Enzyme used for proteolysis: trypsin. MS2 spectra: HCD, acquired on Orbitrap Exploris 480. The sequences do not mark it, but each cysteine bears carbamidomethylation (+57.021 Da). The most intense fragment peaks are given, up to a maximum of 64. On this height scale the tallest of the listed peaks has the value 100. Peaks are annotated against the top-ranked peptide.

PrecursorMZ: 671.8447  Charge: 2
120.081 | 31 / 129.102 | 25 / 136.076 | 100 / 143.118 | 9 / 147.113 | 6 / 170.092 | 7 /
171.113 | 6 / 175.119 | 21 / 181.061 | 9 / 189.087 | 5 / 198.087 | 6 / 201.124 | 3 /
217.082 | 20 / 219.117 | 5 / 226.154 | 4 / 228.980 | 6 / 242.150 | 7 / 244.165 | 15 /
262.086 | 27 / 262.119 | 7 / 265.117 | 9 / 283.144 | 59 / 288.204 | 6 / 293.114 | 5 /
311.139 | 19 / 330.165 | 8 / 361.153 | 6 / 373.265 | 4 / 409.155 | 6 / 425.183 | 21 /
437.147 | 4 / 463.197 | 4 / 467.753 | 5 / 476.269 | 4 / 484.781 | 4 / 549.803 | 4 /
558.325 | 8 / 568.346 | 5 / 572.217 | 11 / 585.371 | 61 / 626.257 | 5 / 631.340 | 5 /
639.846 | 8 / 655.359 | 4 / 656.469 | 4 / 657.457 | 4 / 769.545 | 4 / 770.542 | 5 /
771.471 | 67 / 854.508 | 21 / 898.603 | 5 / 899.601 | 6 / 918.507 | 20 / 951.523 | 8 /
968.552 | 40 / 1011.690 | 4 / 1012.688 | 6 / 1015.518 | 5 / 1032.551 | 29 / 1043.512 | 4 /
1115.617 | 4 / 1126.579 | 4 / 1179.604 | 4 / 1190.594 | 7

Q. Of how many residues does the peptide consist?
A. Residues: 11.

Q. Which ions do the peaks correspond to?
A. 175.119 y1; 288.204 y2; 585.371 y5; 771.471 y7; 918.507 y8; 1032.551 y9; 311.139 b2; 425.183 b3; 572.217 b4; 568.346 y5-NH3; 854.508 y8-CH4SO; 968.552 y9-CH4SO; 1015.518 y9-NH3; 1115.617 y10-CH4SO; 283.144 a2; 639.846 precursor-CH4SO 2+; 201.124 internal SL; 262.086 internal NM(+15.99); 262.119 internal FN; 361.153 internal NM(+15.99)V; 409.155 internal FNM(+15.99); 120.081 immonium F; 136.076 immonium Y

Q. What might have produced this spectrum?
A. YFNM(+15.99)VSPSLIR
Probability correct: 0.99